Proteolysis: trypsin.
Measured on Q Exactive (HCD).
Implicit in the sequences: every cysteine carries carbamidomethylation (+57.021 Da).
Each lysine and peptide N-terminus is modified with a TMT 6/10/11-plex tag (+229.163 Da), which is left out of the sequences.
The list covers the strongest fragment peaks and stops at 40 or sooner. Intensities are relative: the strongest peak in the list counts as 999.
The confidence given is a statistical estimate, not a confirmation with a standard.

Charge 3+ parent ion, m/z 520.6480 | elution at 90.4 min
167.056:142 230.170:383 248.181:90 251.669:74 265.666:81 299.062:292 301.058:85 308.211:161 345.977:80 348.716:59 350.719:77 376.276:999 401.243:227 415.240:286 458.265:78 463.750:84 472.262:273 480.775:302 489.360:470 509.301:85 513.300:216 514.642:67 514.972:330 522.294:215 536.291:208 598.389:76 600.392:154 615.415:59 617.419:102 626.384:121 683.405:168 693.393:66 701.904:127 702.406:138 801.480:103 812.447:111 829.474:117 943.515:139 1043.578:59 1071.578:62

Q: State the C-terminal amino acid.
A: K = lysine.

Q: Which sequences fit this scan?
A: RGSIGENQIK
Conf.: secure

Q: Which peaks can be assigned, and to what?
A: 376.276 = y1, 489.360 = y2, 230.170 = cleaved tag, 514.972 = precursor-NH3(3+), 415.240 = b6(2+), 472.262 = b7(2+), 513.300 = b3-NH3, 536.291 = b8(2+), 683.405 = b5-NH3, 600.392 = y3-NH3, 943.515 = b7, 626.384 = b4-NH3, 829.474 = b6, 812.447 = b6-NH3, 801.480 = a6, 617.419 = y3, 463.750 = b7-NH3(2+), 265.666 = b3(2+), 350.719 = b5(2+), 514.642 = precursor-H2O(3+), 1071.578 = b8, 1043.578 = a8

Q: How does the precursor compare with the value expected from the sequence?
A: The mass error is +1.6 ppm, as the calculated m/z is 520.6472.

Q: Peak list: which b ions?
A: b3, b5, b6, b7 and b8.